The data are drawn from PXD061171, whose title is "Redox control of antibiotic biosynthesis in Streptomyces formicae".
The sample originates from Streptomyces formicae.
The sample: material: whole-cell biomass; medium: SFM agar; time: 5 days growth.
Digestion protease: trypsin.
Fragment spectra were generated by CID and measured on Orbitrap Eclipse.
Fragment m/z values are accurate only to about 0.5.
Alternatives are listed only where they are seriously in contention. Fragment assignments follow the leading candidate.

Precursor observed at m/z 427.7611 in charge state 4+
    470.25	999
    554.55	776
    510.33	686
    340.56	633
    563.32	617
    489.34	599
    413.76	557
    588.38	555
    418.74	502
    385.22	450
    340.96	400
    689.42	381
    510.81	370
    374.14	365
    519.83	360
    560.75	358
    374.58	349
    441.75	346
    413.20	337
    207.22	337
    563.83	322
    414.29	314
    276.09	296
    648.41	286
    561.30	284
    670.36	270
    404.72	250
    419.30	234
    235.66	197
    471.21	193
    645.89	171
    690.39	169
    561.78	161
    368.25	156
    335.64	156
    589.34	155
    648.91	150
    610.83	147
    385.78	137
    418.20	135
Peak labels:
- 276.09: y2+
- 413.20: y3+
- 470.25: y4+
- 235.66: y4++
- 670.36: y6+
- 335.64: y6++
- 385.22: y7++
- 441.75: y8++
- 510.33: y9++
- 560.75: y10++
- 645.89: y12++
- 418.20: b1+
- 489.34: b2+
- 588.38: b3+
- 689.42: b4+
- 413.76: b5++
- 519.83: b7++
- 563.32: b8++
- 648.41: b10++
- 610.83: y11++ or b9-H2O++
- 471.21: y4+ M+1
- 589.34: b3+ M+1
- 690.39: b4+ M+1
Assignment: (tmtpro)-LAVTHLVSLGHTR, secure
Modifications: a TMTpro tag on the N-terminus
Formula: C70[13C]7H131N21[15N]2O20
Monoisotopic mass: 1707.0116 Da
Backbone bonds with an ion: 11 of 12
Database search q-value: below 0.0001
Protein: Maltose operon transcriptional repressor MalR, LacI family (KY5_2227, A0A291Q6X8)
Protein positions: 177-189
Protein's organism: Streptomyces formicae
Observed mass: 1707.015 Da
Order taken from the database: T12-R13